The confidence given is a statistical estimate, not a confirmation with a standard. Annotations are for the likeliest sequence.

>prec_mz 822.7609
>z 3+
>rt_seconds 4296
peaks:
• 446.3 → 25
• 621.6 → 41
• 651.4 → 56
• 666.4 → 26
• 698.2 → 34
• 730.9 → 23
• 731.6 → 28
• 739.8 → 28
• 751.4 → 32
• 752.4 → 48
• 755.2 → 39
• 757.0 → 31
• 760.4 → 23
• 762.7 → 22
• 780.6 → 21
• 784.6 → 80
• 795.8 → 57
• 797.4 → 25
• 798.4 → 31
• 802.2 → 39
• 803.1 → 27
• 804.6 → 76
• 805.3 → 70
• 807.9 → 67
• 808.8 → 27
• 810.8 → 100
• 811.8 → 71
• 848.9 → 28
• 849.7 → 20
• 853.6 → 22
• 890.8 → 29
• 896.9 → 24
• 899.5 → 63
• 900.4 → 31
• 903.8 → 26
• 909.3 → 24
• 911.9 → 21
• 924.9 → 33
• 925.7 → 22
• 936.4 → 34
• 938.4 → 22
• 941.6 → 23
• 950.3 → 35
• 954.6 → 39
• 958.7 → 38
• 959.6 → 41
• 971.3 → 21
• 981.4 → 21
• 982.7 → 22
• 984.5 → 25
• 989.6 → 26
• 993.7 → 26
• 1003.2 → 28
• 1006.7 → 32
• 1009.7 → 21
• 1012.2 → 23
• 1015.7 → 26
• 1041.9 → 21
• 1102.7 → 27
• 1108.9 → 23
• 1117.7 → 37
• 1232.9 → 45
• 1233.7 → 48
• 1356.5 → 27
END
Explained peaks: y6 (651.4), y7 (752.4), y8 (853.6), y9 (954.6), y20(2+) (941.6), b17(2+) (757.0), b18(2+) (807.9), y4-NH3 (446.3), b22-H2O(2+) (993.7)
Suggested sequence: LTSVIAATATDAAVAGVTTTSTDNSK
Reliability: 0.90
Chemical formula: C102H176N28O42
Calculated monoisotopic mass: 2465.2497 Da
Error: +4.5 ppm
Backbone bonds with an ion: 5 of 25
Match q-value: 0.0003
Protein match: Tyrosinase (GGE66_006743, A0A7W7E3W6)
Residues: 320-345

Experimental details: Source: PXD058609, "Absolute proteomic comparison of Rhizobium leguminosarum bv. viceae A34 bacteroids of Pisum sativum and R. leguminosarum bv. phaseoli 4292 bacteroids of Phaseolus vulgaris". The sample: material: root nodule bacteroids. The proteins underwent trypsin digestion. The fragmentation method was CID, and the measurements were made on LTQ Orbitrap. Fragment m/z values are accurate only to about 0.5.